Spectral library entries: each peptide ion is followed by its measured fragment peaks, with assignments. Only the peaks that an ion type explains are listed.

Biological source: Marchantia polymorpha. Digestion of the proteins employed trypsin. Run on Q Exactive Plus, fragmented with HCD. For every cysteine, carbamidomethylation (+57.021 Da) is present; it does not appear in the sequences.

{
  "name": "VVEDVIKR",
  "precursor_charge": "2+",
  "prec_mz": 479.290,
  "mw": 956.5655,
  "peaks": [[102.055, 309, "immonium E"], [112.087, 289, "immonium R-NH3"], [171.149, 8515, "a2"], [175.119, 2345, "y1"], [199.144, 2903, "b2"], [201.123, 799, "internal-VE-CO"], [229.117, 431, "internal-VE"], [258.187, 224, "y4^2"], [286.186, 170, "y2-NH3"], [303.211, 462, "y2"], [315.699, 282, "y5^2"], [344.144, 516, "internal-VED"], [371.215, 910, "y6-H2O^2"], [380.220, 1161, "y6^2"], [416.297, 915, "y3"], [429.755, 2157, "y7^2"], [443.212, 420, "b4"], [515.365, 1782, "y4"], [630.392, 2463, "y5"], [741.417, 623, "y6-H2O"], [759.434, 9999, "y6"], [858.504, 1606, "y7"]]
}
How sure: secure